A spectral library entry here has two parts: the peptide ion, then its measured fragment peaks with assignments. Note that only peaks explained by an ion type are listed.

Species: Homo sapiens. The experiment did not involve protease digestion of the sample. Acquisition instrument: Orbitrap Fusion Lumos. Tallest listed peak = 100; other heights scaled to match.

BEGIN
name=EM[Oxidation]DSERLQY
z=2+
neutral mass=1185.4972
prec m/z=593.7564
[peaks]
101.071[4] = Imm-Q
136.076[10] = Imm-Y
182.082[18] = y1
213.088[5] = b2-CH4SO
242.151[3] = LQ internal
259.076[27] = b2-H2O
277.086[5] = b2
292.130[8] = y2-H2O
293.115[14] = y2-NH3
310.141[5] = y2
374.103[12] = b3-H2O
461.136[6] = b4-H2O
562.301[7] = y4-NH3
579.328[13] = y4
691.344[5] = y5-NH3
708.371[17] = y5
746.281[41] = b6-H2O
764.292[4] = b6
778.377[6] = y6-NH3
795.403[28] = y6
849.380[3] = a7
859.365[38] = b7-H2O
877.377[8] = b7
892.420[4] = y7-H2O
893.405[16] = y7-NH3
910.430[100] = y7
941.434[4] = b8-CH4SO
987.424[34] = b8-H2O
993.469[5] = y8-CH4SO
1005.435[13] = b8
1057.466[7] = y8
1186.513[4] = p
END
P(correct): 99%

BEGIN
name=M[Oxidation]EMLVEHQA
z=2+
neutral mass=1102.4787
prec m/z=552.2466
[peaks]
110.072[30] = Imm-H
201.088[18] = y2-NH3
218.114[16] = y2
249.091[43] = a2
259.076[13] = b2-H2O
277.086[62] = b2
344.129[12] = b3-CH4SO
355.174[39] = y3
366.178[11] = VEH internal
408.127[64] = b3
479.263[12] = LVEH internal
484.217[38] = y4
521.212[15] = b4
583.286[73] = y5
696.371[81] = y6
827.412[100] = y7
950.443[30] = b8-CH4SO
956.455[29] = y8
END
P(correct): 99%

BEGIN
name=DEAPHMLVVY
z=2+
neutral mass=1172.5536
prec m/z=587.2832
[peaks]
136.076[15] = Imm-Y
182.082[42] = y1
217.083[4] = a2
235.120[2] = PH internal
245.078[8] = b2
281.151[13] = y2
397.681[2] = b7++
479.245[3] = PHML internal
550.228[7] = b5
578.314[7] = PHMLV internal
653.272[4] = a6
677.382[7] = PHMLVV internal
681.268[18] = b6
766.357[5] = a7
794.353[43] = b7
858.454[3] = y7
865.426[13] = a8
893.421[100] = b8
964.494[6] = a9
992.490[34] = b9
END
P(correct): 99%

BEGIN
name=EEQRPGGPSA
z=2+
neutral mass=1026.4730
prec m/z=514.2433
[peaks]
101.071[2] = Imm-Q
102.055[2] = a1
157.098[3] = PS-CO internal
159.077[2] = y2-H2O
177.088[2] = y2
185.093[4] = PS internal
212.104[2] = PGG internal
231.098[10] = a2
241.083[8] = b2-H2O
242.114[2] = GPS internal
256.130[2] = y3-H2O
259.093[5] = b2
274.141[17] = y3
331.162[4] = y4
369.142[6] = b3-H2O
467.226[5] = y6-H2O
485.237[32] = y6
525.243[41] = b4-H2O
543.254[16] = b4
623.328[2] = y7-H2O
641.339[24] = y7
679.318[19] = b6-H2O
697.329[4] = b6
736.340[100] = b7-H2O
751.386[6] = y8-H2O
752.372[6] = y8-NH3
754.350[31] = b7
769.398[40] = y8
851.405[4] = b8
898.441[5] = y9
920.425[20] = b9-H2O
938.435[8] = b9
END
P(correct): 99%

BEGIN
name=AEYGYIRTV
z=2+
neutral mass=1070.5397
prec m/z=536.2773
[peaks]
102.055[3] = Imm-E
136.076[25] = Imm-Y
173.093[20] = a2
193.098[2] = YG-CO internal
201.088[20] = b2
219.135[1] = y2
221.093[3] = YG internal
364.152[1] = b3
375.237[7] = y3
384.157[2] = YGY internal
421.174[1] = b4
488.321[16] = y4
651.385[21] = y5
708.407[67] = y6
853.424[2] = b7
853.462[2] = y7-H2O
871.470[100] = y7
982.503[4] = y8-H2O
1000.513[3] = y8
END
P(correct): 99%